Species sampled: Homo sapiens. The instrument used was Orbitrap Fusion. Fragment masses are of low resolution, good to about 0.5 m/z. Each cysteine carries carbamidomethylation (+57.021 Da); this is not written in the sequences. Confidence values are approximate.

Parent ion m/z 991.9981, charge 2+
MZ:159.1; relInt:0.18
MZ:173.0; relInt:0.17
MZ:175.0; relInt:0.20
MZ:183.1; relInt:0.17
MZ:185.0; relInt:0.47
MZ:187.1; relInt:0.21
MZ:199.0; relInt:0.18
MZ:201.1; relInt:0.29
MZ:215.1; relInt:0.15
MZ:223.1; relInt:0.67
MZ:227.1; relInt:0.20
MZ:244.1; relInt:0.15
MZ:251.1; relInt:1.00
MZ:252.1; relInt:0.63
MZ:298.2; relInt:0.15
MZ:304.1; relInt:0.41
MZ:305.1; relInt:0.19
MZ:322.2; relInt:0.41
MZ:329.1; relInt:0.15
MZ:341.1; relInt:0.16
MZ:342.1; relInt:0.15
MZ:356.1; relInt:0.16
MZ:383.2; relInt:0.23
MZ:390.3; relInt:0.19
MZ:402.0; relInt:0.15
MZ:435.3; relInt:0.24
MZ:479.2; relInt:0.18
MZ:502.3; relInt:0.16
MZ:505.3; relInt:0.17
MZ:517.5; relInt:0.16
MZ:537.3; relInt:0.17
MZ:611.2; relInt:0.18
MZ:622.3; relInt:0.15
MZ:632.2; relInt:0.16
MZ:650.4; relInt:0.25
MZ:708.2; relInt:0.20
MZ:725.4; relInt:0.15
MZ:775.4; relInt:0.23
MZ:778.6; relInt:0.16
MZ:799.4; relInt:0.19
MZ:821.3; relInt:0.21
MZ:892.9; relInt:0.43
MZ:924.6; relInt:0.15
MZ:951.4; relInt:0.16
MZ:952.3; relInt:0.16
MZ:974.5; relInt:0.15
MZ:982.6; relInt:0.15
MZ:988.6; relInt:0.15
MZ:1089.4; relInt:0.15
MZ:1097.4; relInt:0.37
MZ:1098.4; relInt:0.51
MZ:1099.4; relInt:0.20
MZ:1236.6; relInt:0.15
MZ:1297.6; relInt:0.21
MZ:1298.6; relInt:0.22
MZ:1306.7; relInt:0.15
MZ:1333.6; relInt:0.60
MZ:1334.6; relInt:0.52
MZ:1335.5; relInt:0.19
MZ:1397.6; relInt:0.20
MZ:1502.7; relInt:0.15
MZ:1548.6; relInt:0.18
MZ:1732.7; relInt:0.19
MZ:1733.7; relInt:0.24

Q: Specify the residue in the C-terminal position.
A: K = lysine.

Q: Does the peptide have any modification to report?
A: Modified: yes (a heavy SILAC label on K17).

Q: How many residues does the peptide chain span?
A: 17 residues long.

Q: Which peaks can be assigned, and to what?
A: y3 = 383.2, y9 = 1089.4, y10 = 1236.6, y11 = 1333.6, y13 = 1548.6, b2 = 251.1, b3 = 322.2, b4 = 435.3, b6 = 650.4, b3-H2O = 304.1, b5-NH3 = 505.3, a2 = 223.1, a6 = 622.3, y11 isotope = 1334.6

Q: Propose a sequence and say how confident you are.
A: HLALSQPFSFTQQDMPK[Label:13C(6)15N(2)]
Posterior probability: 99%

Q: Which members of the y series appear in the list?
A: y3, y9, y10, y11 and y13.

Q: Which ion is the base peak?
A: m/z 251.1 corresponds to b2, i.e. the first 2 residues (HL), charge 1+.